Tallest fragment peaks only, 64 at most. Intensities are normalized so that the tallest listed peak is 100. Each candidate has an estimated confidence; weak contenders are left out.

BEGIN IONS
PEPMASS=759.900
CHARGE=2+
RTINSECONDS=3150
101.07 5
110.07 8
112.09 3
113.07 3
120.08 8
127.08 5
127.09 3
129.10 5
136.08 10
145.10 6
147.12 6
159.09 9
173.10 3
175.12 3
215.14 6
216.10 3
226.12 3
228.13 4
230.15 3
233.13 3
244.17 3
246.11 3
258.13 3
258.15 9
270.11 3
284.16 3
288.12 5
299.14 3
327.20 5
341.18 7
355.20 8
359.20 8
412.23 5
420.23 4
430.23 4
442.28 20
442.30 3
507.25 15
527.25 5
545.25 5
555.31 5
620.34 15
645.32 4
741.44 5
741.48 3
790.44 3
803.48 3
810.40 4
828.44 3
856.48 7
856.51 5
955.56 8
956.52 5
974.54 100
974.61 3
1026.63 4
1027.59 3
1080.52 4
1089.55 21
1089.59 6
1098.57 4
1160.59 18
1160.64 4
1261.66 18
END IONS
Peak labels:
y9 974.54
y10 1089.55
y11 1160.59
y12 1261.66
y4 507.25
y5 620.34
imm. W 159.09
b3 258.15
int. PSGI 355.20
b4 359.20
b4-H2O 341.18
y1 147.12
int. IT 215.14
y1-H2O 129.10
b6-H2O 527.25
y9-H2O 956.52
int. TAD 288.12
b5-H2O 412.23
b6 545.25
y3 420.23
b5 430.23
a3 230.15
int. TAD-H2O 270.11
y7 790.44
Call: SGITADPSGILSSWK
Chance of being right: 0.99
Monoisotopic mass: 1517.7726 Da | Intensity explained: 60% | Bond coverage: 9 of 14 | Measured neutral mass: 1517.785 Da | Residues whose order the peaks leave open: S1-I3, P7-S8, G9-I10, S13-W14

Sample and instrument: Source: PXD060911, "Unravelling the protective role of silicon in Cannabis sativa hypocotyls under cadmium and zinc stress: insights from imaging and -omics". This one is from Cannabis sativa. The study asks how cadmium and zinc stress affect bast fibre formation in young hemp hypocotyls, and whether silicon protects against them. Plants were grown as control, silicon alone, cadmium, cadmium plus silicon, zinc, and zinc plus silicon, with 4 biological replicates each. Hypocotyl cell wall proteins were extracted in fractions and analysed by proteomics alongside microscopy. About 50 mg hypocotyl lysed (PreOmics iST), homogenized, sequentially extracted into 3 cell wall protein fractions, Bradford quantified, 50 µg digested (iST); nanoLC (Eksigent NanoLC-425) coupled to TripleTOF 6600+. Recorded for this sample: material: hypocotyl; treatment: cadmium + silicon. Cleaved with trypsin. MS instrument: TripleTOF 6600 | fragmentation: CID.